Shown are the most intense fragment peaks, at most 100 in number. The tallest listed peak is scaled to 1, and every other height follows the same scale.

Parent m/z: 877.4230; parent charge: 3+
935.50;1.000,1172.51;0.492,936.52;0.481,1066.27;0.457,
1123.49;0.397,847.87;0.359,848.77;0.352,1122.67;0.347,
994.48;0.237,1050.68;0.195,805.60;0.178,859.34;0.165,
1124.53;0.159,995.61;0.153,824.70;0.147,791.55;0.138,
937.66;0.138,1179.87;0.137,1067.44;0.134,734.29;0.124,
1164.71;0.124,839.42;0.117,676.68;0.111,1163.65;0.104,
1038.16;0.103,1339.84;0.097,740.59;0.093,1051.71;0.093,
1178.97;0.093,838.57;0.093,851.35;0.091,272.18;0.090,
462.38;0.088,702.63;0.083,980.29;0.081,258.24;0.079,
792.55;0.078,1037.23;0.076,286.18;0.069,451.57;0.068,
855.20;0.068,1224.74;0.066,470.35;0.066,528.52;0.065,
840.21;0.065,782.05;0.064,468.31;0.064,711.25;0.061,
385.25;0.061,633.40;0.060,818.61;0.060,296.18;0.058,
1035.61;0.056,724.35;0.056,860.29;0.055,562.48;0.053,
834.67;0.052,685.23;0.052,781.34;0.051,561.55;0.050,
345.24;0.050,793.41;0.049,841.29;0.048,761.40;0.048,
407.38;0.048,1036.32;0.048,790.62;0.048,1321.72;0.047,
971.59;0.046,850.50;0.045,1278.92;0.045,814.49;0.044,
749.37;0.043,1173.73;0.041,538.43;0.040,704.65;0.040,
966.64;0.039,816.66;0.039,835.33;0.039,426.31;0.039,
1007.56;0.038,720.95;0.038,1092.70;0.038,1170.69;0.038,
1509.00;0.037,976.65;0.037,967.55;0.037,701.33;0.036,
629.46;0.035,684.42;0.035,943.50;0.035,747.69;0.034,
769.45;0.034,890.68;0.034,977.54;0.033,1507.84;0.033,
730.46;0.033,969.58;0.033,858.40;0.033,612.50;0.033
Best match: TDLNHENLK(cm)GGDDLDPNYVLSSR
ID confidence: unlikely, 30%
Other possibilities: none
Neutral mass: 2629.247 Da
Assignments: y4 at 462.38; y5 at 561.55; y7 at 838.57; y8 at 935.50; y9 at 1050.68; y10 at 1163.65; y14 at 1507.84; y15^2+ at 847.87; y21^3+ at 805.60; b9 at 1123.49; b12^2+ at 676.68; b13^2+ at 734.29; b18^2+ at 1035.61; b4-H2O at 426.31; y8 isotope at 936.52; y9 isotope at 1051.71; b9 isotope at 1124.53; y14 isotope at 1509.00

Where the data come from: The biological material was derived from Mus musculus. Cleavage enzyme: trypsin. Mass spectrometer: LTQ Orbitrap Elite. Fragmentation method: CID. Fragment m/z values are accurate only to about 0.5.